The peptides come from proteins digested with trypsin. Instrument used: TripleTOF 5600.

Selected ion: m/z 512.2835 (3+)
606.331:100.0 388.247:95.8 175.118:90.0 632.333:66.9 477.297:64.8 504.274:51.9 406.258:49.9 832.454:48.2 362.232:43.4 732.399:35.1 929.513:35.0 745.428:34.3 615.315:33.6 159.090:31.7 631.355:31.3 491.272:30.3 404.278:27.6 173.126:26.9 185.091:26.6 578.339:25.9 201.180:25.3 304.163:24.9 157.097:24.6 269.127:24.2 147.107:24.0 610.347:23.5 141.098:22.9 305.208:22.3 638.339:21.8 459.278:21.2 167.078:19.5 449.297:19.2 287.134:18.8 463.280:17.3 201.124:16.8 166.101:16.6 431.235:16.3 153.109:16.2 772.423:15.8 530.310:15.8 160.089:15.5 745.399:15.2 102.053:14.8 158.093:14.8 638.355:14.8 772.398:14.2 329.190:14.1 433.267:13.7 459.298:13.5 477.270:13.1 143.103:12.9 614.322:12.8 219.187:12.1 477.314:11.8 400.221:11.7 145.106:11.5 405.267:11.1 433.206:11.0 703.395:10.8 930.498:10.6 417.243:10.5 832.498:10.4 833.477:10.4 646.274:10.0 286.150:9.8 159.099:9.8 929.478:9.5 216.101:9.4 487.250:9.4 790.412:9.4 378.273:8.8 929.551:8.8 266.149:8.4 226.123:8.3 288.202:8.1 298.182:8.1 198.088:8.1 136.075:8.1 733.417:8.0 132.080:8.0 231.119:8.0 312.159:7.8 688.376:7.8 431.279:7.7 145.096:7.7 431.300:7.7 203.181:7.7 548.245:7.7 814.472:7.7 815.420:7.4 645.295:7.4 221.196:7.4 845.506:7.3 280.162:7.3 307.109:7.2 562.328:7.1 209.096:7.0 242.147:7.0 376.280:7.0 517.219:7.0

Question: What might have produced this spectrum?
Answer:
1. (itraq8)-TAEPSLQSLER: 0.99

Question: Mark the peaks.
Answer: b_3 (606.331), y_1 (175.118), y_5 (632.333), b_2 (477.297), y_4 (504.274), b_1 (406.258), y_7 (832.454), y_8 (929.513), y_6 (745.428), y_5-NH3 (615.315), internal-SL-CO (173.126), internal-PS (185.091), a_3 (578.339), y_2 (304.163), internal-PS-CO (157.097), b_2-H2O (459.278), a_2 (449.297), y_2-NH3 (287.134), internal-SL (201.124), b_5-H2O (772.423), E immonium (102.053), y_1-NH3 (158.093), y_5-H2O (614.322), y_3-NH3 (400.221), b_4 (703.395), y_3 (417.243), y_2-H2O (286.150), y_4-NH3 (487.250), b_5 (790.412), y_7-NH3 (815.420), internal-LQ (242.147)